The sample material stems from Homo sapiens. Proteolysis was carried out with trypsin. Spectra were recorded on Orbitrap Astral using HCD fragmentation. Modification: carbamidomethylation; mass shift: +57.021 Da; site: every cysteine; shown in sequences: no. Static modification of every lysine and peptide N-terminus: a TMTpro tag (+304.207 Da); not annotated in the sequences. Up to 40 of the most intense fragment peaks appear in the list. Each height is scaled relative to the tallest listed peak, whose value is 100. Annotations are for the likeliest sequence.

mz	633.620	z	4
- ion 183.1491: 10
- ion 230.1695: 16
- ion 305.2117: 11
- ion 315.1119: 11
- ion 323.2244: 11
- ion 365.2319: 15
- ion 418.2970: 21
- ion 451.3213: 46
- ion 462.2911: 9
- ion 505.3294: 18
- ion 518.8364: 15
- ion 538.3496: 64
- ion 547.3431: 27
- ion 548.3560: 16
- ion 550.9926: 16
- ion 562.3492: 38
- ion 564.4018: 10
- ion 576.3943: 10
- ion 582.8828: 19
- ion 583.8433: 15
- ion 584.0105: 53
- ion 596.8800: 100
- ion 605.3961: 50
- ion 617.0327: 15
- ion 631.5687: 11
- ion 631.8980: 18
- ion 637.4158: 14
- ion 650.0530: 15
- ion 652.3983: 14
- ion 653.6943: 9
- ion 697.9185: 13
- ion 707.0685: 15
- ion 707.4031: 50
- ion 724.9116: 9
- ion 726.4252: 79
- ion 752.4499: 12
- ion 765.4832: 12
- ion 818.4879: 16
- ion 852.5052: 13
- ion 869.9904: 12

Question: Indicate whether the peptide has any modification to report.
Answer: Modifications to report: none.

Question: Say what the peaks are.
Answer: y1 451.3213, y2 538.3496, y3 637.4158, y4 752.4499, b3^2+ 462.2911, b4^2+ 518.8364, b5^2+ 547.3431, b6^2+ 596.8800, b8^2+ 697.9185, b9^2+ 726.4252, b11^2+ 818.4879, intact tag 305.2117

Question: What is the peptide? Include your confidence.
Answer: KADIGVAMGIAGSDVSK - 0.99

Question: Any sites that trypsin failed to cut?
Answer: Count: 1. Location: after K1.

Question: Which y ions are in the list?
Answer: y1, y2, y3 and y4.

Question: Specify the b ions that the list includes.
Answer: b3, b4, b5, b6, b8, b9 and b11.

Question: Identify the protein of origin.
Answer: Sodium/potassium-transporting ATPase subunit alpha-1 (ATP1A1, P05023), residues 727 to 743; it is shared, with other genes numbering 1.